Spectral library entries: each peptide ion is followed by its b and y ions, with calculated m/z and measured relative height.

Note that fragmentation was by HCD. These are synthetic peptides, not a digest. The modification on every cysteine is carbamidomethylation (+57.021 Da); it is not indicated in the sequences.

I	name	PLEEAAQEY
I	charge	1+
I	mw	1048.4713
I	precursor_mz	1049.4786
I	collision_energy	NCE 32
M/Z          intensity    Annotation
182.081      1200         y1
211.144      5400         b2
311.124      300          y2
340.187      8901         b3
439.182      600          y3
469.229      10000        b4
540.266      7402         b5
611.304      4800         b6
739.362      2200         b7
868.405      1300         b8

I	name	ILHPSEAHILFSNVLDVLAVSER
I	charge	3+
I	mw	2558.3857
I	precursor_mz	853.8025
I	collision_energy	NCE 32
M/Z          intensity    Annotation
175.119      1300         y1
227.175      600          b2
304.162      100          y2
364.234      10000        b3
391.194      1600         y3
443.233      9502         b8(2+)
490.262      1500         y4
499.775      4399         b9(2+)
556.317      3601         b10(2+)
561.299      3799         y5
629.851      1700         b11(2+)
651.357      200          y12(2+)
673.367      900          b12(2+)
674.383      3999         y6
677.362      400          b6
730.388      3000         b13(2+)
748.399      3301         b7
773.452      3401         y7
779.922      2200         b14(2+)
836.464      400          b15(2+)
885.458      3201         b8
888.479      6201         y8
893.978      1400         b16(2+)
906.504      400          y16(2+)
943.512      500          b17(2+)
998.542      1200         b9
1000.054     200          b18(2+)
1001.563     8198         y9
1050.060     100          y19(2+)
1098.587     2700         y20(2+)
1100.631     1600         y10
1111.626     900          b10
1167.116     300          y21(2+)
1214.674     1700         y11
1258.694     300          b11
1301.706     3301         y12
1448.774     2800         y13
1459.769     300          b13
1561.858     2000         y14
1674.943     400          y15

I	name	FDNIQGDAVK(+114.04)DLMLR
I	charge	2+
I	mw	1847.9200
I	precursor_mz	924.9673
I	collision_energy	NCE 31
M/Z          intensity    Annotation
175.119      1600         y1
263.103      2400         b2
288.203      1000         y2
377.146      10000        b3
419.243      1400         y3
490.230      2500         b4
532.328      2500         y4
618.288      500          b5
647.354      2700         y5
680.356      900          y11(2+)
736.898      600          y12(2+)
793.920      400          y13(2+)
861.374      500          b8
889.492      4099         y6
988.561      2500         y7
1059.598     3301         y8
1174.625     1801         y9
1231.646     9600         y10
1359.705     7402         y11

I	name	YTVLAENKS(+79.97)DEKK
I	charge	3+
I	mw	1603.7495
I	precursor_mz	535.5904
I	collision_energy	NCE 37
M/Z          intensity    Annotation
147.113      10000        y1
265.118      6602         b2
275.208      5000         y2
404.250      3601         y3
464.710      1000         y7(2+)
519.277      2400         y4
621.292      1100         y10(2+)
677.350      800          b6
686.276      1400         y5

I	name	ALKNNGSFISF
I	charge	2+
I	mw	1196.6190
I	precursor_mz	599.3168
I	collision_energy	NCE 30
M/Z          intensity    Annotation
166.086      5601         y1
185.128      700          b2
253.118      10000        y2
343.185      300          b7(2+)
366.202      400          y3
416.719      500          b8(2+)
427.266      300          b4
516.777      700          b10(2+)
541.309      400          b5
598.331      300          b6
685.363      1200         b7
832.431      4199         b8
885.410      300          y8
945.515      2000         b9
1013.505     1200         y9
1032.547     400          b10

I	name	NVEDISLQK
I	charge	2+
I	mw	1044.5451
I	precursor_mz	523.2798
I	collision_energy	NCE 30
M/Z          intensity    Annotation
147.113      700          y1
214.119      2700         b2
275.171      1100         y2
343.161      400          b3
388.255      600          y3
458.188      300          b4
466.258      100          y8(2+)
475.287      1899         y4
588.372      1600         y5
703.398      2600         y6
832.441      10000        y7
931.509      300          y8

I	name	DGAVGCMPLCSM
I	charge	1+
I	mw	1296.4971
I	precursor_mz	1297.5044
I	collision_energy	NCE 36
M/Z          intensity    Annotation
150.058      200          y1
173.056      400          b2
237.090      400          y2
244.093      1899         b3
397.121      5601         y3
400.183      700          b5
510.205      600          y4
560.213      1300         b6
607.258      10000        y5
691.254      900          b7
738.298      1600         y6
788.307      300          b8
901.391      100          b9

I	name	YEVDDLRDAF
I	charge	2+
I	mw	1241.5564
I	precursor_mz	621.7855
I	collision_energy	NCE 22
M/Z          intensity    Annotation
166.086      900          y1
237.123      200          y2
293.113      8101         b2
392.182      900          b3
475.733      500          y8(2+)
503.727      400          b8(2+)
507.209      400          b4
508.251      500          y4
539.246      1200         b9(2+)
540.254      100          y9(2+)
621.336      2500         y5
736.362      1100         y6
851.389      4399         y7
891.421      300          b7
950.458      10000        y8
1006.448     200          b8
1077.485     800          b9
1079.500     1200         y9

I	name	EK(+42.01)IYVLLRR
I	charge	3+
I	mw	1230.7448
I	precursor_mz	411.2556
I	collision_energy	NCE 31
M/Z          intensity    Annotation
175.119      1400         y1
279.198      700          y4(2+)
300.155      200          b2
328.732      1300         y5(2+)
331.220      100          y2
410.264      8101         y6(2+)
444.304      300          y3
466.806      10000        y7(2+)
551.858      900          y8(2+)
557.388      600          y4
656.457      500          y5
819.520      200          y6

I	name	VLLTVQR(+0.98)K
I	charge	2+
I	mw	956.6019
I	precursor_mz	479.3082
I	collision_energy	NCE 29
M/Z          intensity    Annotation
147.113      5000         y1
213.160      10000        b2
304.198      900          y2
326.244      900          b3
373.232      1801         y6(2+)
429.774      600          y7(2+)
432.257      2300         y3
531.325      4199         y4
632.373      6499         y5
745.457      9600         y6
858.541      1700         y7

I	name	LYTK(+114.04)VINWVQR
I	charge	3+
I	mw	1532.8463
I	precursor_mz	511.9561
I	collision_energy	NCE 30
M/Z          intensity    Annotation
175.119      1899         y1
277.155      2400         b2
303.178      3401         y2
378.202      300          b3
402.246      6001         y3
578.833      800          y8(2+)
588.325      6401         y4
620.340      900          b4
629.357      1801         y9(2+)
702.368      10000        y5
719.409      2500         b5
815.452      4099         y6
832.493      500          b6
914.521      3501         y7

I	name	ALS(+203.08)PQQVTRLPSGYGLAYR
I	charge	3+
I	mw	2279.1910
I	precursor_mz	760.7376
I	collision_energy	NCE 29
M/Z          intensity    Annotation
175.119      1000         y1
185.128      3000         b2
492.251      1000         y9(2+)
579.325      400          y5
626.844      700          y11(2+)
677.367      1700         y12(2+)
726.902      2300         y13(2+)
790.931      3101         y14(2+)
799.410      600          y7
854.960      1300         y15(2+)
886.442      400          y8
903.487      10000        y16(2+)
983.495      2900         y9
1048.542     900          y17(2+)
1096.579     300          y10